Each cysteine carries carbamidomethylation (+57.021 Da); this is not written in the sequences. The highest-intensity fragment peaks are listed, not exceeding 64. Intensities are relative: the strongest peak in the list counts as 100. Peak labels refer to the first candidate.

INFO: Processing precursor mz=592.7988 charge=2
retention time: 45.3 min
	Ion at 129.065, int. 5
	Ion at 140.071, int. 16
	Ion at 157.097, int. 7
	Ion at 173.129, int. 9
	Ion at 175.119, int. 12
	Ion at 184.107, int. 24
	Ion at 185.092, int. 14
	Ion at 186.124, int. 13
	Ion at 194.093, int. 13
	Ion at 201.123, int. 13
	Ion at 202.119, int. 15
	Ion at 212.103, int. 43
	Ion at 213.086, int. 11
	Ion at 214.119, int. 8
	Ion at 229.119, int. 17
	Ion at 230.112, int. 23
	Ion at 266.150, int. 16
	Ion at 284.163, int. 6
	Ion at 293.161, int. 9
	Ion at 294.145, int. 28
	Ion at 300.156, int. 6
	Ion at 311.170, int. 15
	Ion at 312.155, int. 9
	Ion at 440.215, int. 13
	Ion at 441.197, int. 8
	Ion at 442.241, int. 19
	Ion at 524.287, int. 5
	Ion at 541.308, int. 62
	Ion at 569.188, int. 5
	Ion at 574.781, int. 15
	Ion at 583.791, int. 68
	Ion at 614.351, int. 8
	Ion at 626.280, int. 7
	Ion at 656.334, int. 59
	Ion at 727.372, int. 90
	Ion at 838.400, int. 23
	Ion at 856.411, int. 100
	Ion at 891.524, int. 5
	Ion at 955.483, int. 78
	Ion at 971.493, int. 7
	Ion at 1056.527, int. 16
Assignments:
ion	m/z
y1 +R	175.119
y4 +N(-17.03)GL	442.241
y5 +V	541.308
y6 +D	656.334
y7 +A	727.372
y8 +E	856.411
y9 +V	955.483
y10 +T	1056.527
b2 +QT	230.112
y5-NH3	524.287
y8-H2O	838.400
b2-H2O	212.103
b2-NH3	213.086
b3-H2O	311.170
b3-NH3	312.155
b4-H2O	440.215
b4-NH3	441.197
b6-H2O	626.280
a2	202.119
precursor-H2O(2+)	583.791
int. TV-CO	173.129
int. TV	201.123
int. VE	229.119
int. VEA	300.156
Leading candidate: QTVEADVN(-17.03)GLR, probability 70%
Precursor neutral mass: 1183.583 Da

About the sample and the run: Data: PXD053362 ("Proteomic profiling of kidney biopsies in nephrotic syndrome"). Species sampled: Homo sapiens. The sample: material: laser-microdissected kidney biopsy tissue (FFPE); clinical group: idiopathic nephrotic syndrome. The peptides result from digestion with trypsin. Fragment spectra were generated by HCD and measured on Orbitrap Exploris 480.